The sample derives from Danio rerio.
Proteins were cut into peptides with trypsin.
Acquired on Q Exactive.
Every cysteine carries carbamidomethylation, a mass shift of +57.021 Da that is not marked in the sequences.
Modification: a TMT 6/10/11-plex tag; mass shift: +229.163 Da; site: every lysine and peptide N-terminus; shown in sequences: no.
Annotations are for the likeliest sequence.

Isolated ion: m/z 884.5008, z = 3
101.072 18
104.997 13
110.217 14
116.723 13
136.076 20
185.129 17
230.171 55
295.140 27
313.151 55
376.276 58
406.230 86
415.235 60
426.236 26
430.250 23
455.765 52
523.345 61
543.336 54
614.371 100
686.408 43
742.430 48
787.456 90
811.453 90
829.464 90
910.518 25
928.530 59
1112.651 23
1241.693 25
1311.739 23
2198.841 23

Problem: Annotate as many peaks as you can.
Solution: y(1) +K = 376.276, y(2) +F = 523.345, y(3) +Y = 686.408, y(4) +T = 787.456, b(2) +EA = 430.250, b(3) +L = 543.336, b(4) +A = 614.371, b(5) +Q = 742.430, b(6) +S = 829.464, b(7) +V = 928.530, b(9) +LA = 1112.651, b(10) +E = 1241.693, b(6)-H2O = 811.453, b(7)-H2O = 910.518, internal AL = 185.129, internal PSQ-H2O = 295.140, internal PSQ = 313.151, internal PSQL = 426.236, immonium Q = 101.072, immonium Y = 136.076, tag ion = 230.171

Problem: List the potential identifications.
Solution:
#1 EALAQSVLAEVPSQLVTYFK (0.99)

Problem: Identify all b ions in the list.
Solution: b2, b3, b4, b5, b6, b7, b9 and b10.

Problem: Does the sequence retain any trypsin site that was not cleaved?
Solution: Zero.

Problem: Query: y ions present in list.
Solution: y1, y2, y3 and y4.